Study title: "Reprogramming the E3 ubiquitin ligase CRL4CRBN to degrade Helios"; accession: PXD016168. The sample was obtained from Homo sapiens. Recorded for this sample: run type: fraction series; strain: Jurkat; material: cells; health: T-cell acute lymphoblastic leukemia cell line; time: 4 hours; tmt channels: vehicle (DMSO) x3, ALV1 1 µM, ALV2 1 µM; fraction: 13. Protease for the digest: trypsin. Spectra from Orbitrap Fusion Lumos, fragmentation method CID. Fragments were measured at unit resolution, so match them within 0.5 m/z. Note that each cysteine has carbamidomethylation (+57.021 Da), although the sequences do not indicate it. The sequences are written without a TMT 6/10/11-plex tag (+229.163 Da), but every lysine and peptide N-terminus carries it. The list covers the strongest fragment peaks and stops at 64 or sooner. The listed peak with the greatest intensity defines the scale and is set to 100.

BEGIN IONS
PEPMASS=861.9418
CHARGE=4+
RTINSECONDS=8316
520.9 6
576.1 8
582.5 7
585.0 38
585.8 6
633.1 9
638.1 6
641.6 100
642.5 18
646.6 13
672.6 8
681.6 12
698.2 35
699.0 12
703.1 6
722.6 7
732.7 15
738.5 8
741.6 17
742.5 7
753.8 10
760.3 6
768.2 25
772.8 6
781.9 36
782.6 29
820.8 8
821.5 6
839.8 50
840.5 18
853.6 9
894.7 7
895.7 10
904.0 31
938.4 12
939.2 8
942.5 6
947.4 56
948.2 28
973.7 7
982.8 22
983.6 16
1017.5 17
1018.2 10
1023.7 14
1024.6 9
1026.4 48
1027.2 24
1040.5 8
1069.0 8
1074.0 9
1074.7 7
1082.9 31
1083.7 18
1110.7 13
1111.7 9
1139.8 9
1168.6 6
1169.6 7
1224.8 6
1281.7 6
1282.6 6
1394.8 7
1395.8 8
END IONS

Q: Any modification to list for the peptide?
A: Nope.

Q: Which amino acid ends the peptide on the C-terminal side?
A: That is lysine (K).

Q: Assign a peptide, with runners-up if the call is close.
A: YYGQNGQQILSASQDGTLQSFSTVHEK
How sure: 0.99

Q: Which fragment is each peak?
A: 582.5 (y8(2+)), 585.0 (b8(2+)), 641.6 (b9(2+)), 646.6 (y9(2+)), 698.2 (b10(2+)), 703.1 (y10(2+)), 741.6 (y4 or b4), 753.8 (y11(2+)), 820.8 (b13(2+)), 839.8 (y13(2+)), 904.0 (y14(2+)), 938.4 (y15-18(2+)), 947.4 (y15(2+)), 973.7 (y16-18(2+)), 982.8 (y16(2+)), 1023.7 (b7-17), 1024.6 (b7-17 iso1), 1026.4 (y17(2+)), 1040.5 (b7), 1082.9 (y18(2+)), 1168.6 (b8), 1281.7 (b9), 1282.6 (b9 iso1), 1394.8 (b10)